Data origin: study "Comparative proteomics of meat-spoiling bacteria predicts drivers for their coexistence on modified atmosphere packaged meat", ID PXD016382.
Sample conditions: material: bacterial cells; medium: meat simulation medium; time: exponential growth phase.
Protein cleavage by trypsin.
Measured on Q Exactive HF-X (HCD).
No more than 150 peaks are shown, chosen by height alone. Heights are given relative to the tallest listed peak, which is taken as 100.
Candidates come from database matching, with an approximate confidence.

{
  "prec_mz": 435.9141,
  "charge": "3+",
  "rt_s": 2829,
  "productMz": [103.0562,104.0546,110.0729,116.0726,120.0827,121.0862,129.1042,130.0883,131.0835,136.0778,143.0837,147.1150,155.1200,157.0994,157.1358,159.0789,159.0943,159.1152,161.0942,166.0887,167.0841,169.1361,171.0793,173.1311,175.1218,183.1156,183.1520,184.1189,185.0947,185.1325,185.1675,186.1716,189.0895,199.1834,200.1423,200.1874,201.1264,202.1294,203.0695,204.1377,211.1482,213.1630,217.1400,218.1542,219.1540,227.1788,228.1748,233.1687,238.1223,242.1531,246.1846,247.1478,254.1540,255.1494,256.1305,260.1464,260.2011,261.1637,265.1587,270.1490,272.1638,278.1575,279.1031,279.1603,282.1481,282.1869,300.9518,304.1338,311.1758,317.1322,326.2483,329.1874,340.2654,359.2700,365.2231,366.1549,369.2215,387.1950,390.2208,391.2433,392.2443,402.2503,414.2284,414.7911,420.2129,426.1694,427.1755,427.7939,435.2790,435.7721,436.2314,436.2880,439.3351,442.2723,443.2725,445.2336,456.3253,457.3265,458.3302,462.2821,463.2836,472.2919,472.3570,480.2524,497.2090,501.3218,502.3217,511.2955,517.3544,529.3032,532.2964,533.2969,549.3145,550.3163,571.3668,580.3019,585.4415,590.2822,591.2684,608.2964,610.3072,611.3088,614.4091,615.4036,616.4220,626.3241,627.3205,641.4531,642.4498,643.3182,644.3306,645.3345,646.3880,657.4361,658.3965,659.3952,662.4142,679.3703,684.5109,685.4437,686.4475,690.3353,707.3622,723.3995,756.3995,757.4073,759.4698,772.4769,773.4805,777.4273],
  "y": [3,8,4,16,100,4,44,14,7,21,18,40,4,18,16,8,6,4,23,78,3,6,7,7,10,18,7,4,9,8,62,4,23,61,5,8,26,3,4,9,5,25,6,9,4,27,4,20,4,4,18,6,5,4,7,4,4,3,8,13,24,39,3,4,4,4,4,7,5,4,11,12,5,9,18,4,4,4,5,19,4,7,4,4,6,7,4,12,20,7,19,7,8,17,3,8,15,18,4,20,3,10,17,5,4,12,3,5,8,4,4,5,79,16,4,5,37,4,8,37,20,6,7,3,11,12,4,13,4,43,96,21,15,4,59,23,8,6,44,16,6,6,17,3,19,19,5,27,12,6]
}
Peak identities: 104.0546 -> Imm-M; 129.1042 -> y1-18; 130.0883 -> y1-17; 147.1150 -> y1; 183.1156 -> b2-17; 184.1189 -> b2-17 13C; 200.1423 -> b2; 254.1540 -> internal ISA-18; 260.1464 -> y2-18; 265.1587 -> b5^2; 272.1638 -> internal ISA; 278.1575 -> y2; 279.1603 -> y2 13C; 311.1758 -> b3-18; 329.1874 -> b3; 387.1950 -> internal DISA; 391.2433 -> y3; 392.2443 -> y3 13C; 442.2723 -> b4; 443.2725 -> b4 13C; 462.2821 -> y4; 463.2836 -> y4 13C; 511.2955 -> b5-18; 529.3032 -> b5; 549.3145 -> y5; 550.3163 -> y5 13C; 626.3241 -> b6-18; 644.3306 -> b6; 645.3345 -> b6 13C; 777.4273 -> y7
Peptide matches:
1. KAELSDISAIMK | 99%
Calculated monoisotopic mass: 1304.7010 Da
Precursor mass error: +14.9 ppm
Share of listed intensity explained: 26%
Cleavages seen: 10 of 11
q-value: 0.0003
Protein: GNAT family N-acetyltransferase (BTBSAS_10190, A0A1D2K000)
Organism: Brochothrix thermosphacta
Measured neutral mass: 1304.720 Da
Probably mixed in: STVILIVK/2 at m/z 436.80, with 189.0895 -> b2; 246.1846 -> y2; 359.2700 -> y3; 472.3570 -> y4; 585.4415 -> y5; 684.5109 -> y6